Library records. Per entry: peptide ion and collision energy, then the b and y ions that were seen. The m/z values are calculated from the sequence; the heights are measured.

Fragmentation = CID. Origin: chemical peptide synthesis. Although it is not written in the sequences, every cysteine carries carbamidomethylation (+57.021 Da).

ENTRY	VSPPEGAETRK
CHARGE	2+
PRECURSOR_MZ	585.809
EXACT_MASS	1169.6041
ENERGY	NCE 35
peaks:
m/z: 187.108 Int.: 2 (b2)
m/z: 284.160 Int.: 1 (b3)
m/z: 303.214 Int.: 1 (y2)
m/z: 331.185 Int.: 1 (y6^2+)
m/z: 381.213 Int.: 1 (b4)
m/z: 395.706 Int.: 2 (y7^2+)
m/z: 404.262 Int.: 13 (y3)
m/z: 444.233 Int.: 12 (y8^2+)
m/z: 492.759 Int.: 999 (y9^2+)
m/z: 510.256 Int.: 5 (b5)
m/z: 512.757 Int.: 4 (b10^2+)
m/z: 533.304 Int.: 5 (y4)
m/z: 536.275 Int.: 60 (y10^2+)
m/z: 567.277 Int.: 9 (b6)
m/z: 604.341 Int.: 2 (y5)
m/z: 638.314 Int.: 2 (b7)
m/z: 661.363 Int.: 13 (y6)
m/z: 767.357 Int.: 5 (b8)
m/z: 790.405 Int.: 4 (y7)
m/z: 868.405 Int.: 1 (b9)
m/z: 887.458 Int.: 29 (y8)
m/z: 984.511 Int.: 21 (y9)
m/z: 1024.506 Int.: 3 (b10)
m/z: 1071.543 Int.: 1 (y10)

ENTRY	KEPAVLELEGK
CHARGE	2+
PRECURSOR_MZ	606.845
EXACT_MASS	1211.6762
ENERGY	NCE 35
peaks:
m/z: 204.134 Int.: 32 (y2)
m/z: 258.145 Int.: 42 (b2)
m/z: 288.155 Int.: 1 (y5^2+)
m/z: 333.177 Int.: 12 (y3)
m/z: 344.697 Int.: 1 (y6^2+)
m/z: 355.198 Int.: 3 (b3)
m/z: 394.232 Int.: 1 (y7^2+)
m/z: 426.235 Int.: 11 (b4)
m/z: 429.750 Int.: 6 (y8^2+)
m/z: 446.261 Int.: 52 (y4)
m/z: 478.277 Int.: 179 (y9^2+)
m/z: 505.282 Int.: 2 (b9^2+)
m/z: 525.303 Int.: 40 (b5)
m/z: 533.793 Int.: 10 (b10^2+)
m/z: 542.798 Int.: 30 (y10^2+)
m/z: 575.304 Int.: 65 (y5)
m/z: 638.387 Int.: 13 (b6)
m/z: 688.388 Int.: 157 (y6)
m/z: 767.430 Int.: 25 (b7)
m/z: 787.456 Int.: 46 (y7)
m/z: 858.493 Int.: 31 (y8)
m/z: 880.514 Int.: 14 (b8)
m/z: 955.546 Int.: 999 (y9)
m/z: 1009.556 Int.: 93 (b9)
m/z: 1066.578 Int.: 34 (b10)
m/z: 1084.589 Int.: 208 (y10)

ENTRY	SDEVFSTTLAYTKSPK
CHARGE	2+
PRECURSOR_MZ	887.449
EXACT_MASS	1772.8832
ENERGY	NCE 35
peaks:
m/z: 331.198 Int.: 191 (y3)
m/z: 332.109 Int.: 167 (b3)
m/z: 431.177 Int.: 185 (b4)
m/z: 454.266 Int.: 207 (y8^2+)
m/z: 459.293 Int.: 150 (y4)
m/z: 555.314 Int.: 179 (y10^2+)
m/z: 560.340 Int.: 414 (y5)
m/z: 578.246 Int.: 221 (b5)
m/z: 665.278 Int.: 334 (b6)
m/z: 672.364 Int.: 639 (y12^2+)
m/z: 721.898 Int.: 264 (y13^2+)
m/z: 722.354 Int.: 338 (b13^2+)
m/z: 723.404 Int.: 682 (y6)
m/z: 765.870 Int.: 239 (b14^2+)
m/z: 766.325 Int.: 240 (b7)
m/z: 786.419 Int.: 432 (y14^2+)
m/z: 794.441 Int.: 999 (y7)
m/z: 814.396 Int.: 437 (b15^2+)
m/z: 867.373 Int.: 117 (b8)
m/z: 907.525 Int.: 412 (y8)
m/z: 980.457 Int.: 540 (b9)
m/z: 1008.572 Int.: 533 (y9)
m/z: 1051.494 Int.: 118 (b10)
m/z: 1109.620 Int.: 690 (y10)
m/z: 1196.652 Int.: 677 (y11)
m/z: 1214.558 Int.: 167 (b11)
m/z: 1315.605 Int.: 158 (b12)
m/z: 1343.721 Int.: 704 (y12)
m/z: 1442.789 Int.: 120 (y13)
m/z: 1443.700 Int.: 130 (b13)
m/z: 1530.732 Int.: 101 (b14)
m/z: 1571.832 Int.: 14 (y14)
m/z: 1627.785 Int.: 76 (b15)